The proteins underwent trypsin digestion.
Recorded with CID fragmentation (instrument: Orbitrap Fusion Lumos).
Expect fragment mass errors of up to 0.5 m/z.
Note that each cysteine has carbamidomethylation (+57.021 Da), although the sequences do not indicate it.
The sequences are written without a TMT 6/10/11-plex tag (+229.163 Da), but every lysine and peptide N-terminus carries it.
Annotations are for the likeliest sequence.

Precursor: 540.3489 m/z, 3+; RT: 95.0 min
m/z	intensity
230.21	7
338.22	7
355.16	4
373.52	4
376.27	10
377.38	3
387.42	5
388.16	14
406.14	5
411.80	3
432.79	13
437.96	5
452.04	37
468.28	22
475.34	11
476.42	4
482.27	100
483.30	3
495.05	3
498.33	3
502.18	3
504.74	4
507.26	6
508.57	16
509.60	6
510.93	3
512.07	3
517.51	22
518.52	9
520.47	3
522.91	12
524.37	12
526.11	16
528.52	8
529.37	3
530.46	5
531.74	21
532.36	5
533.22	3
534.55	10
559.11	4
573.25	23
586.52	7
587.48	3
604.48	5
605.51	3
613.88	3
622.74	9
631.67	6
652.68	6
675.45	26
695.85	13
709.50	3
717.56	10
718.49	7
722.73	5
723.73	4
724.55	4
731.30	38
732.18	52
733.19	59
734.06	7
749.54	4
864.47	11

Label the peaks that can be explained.
452.04: b4++, 573.25: b6++, 508.57: b5++, 475.34: y2, 534.55: p-H2O+++, 717.56: y4, 376.27: y1, 622.74: b7++, 604.48: y3, 476.42: y2 iso1, 377.38: y1 iso1

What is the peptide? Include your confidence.
* SKVELEVK (0.99)

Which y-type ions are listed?
y1, y2, y3 and y4.

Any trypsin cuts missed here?
1, C-terminal to K2.

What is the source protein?
Myosin, heavy chain 15 (Myh15, E9Q264), residues 902 to 909.